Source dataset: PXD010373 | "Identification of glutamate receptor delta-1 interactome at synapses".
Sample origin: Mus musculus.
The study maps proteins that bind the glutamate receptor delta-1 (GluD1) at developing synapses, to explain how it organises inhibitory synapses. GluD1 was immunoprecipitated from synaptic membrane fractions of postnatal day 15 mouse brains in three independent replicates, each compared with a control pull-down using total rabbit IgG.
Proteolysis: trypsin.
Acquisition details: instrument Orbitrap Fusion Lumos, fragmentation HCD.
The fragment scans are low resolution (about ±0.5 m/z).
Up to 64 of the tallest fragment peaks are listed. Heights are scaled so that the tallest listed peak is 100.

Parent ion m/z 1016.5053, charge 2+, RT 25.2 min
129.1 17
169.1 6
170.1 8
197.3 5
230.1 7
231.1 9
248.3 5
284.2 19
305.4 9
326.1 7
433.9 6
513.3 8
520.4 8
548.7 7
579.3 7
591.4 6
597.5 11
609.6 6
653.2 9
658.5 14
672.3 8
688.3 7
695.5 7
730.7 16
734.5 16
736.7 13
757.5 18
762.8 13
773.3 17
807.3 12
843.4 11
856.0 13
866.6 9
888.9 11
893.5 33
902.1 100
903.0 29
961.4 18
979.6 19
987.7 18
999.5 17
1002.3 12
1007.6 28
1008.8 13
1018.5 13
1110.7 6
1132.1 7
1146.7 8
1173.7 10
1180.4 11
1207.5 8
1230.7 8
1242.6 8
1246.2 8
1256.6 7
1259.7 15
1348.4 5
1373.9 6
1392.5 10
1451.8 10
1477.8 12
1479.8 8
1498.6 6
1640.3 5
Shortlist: {"TKPVESMLEGTGTTSAHGTK": 0.99}
PTMs: none
Elemental formula: C84H142N24O32S
Precursor mass error: +0.9 ppm
Explained intensity: 37%
Cleavages seen: 9 of 19
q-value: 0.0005
Protein: Solute carrier family 7 member 14 (Slc7a14, Q8BXR1)
Position in protein: 29-48
Observed mass: 2030.996 Da
Order taken from the database: T1-K2, P3-E5, S6-M7, E9-T11, T13-S15, A16-H17, T19-K20
Peaks accounted for: 129.1: y1-H2O; 231.1: y2-NH3; 248.3: y2; 305.4: y3; 513.3: y5; 773.3: b7; 902.1: y18²⁺; 987.7: a9; 999.5: y11-H2O; 1007.6: p-H2O²⁺; 1146.7: y12; 1173.7: b11; 1230.7: b12; 1242.6: y13-NH3; 1259.7: y13; 1373.9: y14-NH3; 1477.8: y15